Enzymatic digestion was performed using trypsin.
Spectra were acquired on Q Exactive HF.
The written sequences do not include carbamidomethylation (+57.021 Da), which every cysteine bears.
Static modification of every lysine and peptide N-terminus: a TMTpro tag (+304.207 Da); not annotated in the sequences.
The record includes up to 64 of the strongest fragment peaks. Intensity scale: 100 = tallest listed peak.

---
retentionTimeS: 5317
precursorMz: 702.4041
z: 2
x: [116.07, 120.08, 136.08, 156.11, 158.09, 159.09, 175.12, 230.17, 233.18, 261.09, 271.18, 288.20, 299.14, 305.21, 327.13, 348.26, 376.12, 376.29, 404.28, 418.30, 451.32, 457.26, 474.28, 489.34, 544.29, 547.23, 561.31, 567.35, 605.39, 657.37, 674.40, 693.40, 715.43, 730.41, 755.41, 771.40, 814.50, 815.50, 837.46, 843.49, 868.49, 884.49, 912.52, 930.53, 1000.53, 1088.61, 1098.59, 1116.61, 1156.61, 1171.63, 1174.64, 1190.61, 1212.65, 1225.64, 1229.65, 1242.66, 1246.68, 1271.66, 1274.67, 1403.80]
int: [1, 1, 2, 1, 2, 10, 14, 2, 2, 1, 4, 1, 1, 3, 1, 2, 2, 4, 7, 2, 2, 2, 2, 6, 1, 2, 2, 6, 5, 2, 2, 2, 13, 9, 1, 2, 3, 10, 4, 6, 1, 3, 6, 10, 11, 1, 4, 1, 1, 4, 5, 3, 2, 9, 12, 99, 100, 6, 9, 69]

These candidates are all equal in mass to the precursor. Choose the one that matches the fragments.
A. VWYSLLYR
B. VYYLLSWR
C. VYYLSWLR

C, that is, VYYLSWLR. Compare the matched b and y ions: 3 for A, 9 for B and 13 for C.

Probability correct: 0.99
Peak identities:
Imm-Y	136.08
y1-NH3+	158.09
Imm-W	159.09
y1+	175.12
y2-NH3+	271.18
y2+	288.20
cleaved tag	305.21
a1+	376.29
b1+	404.28
y3-NH3+	457.26
y3+	474.28
y4-NH3+	544.29
y4+	561.31
b2+	567.35
y5-NH3+	657.37
y5+	674.40
parent-H2O++	693.40
b3+	730.41
a4+	815.50
y6+	837.46
b4+	843.49
b5-H2O+	912.52
b5+	930.53
y7+	1000.53
a6+	1088.61
b6-H2O+	1098.59
b6+	1116.61
parent+	1403.80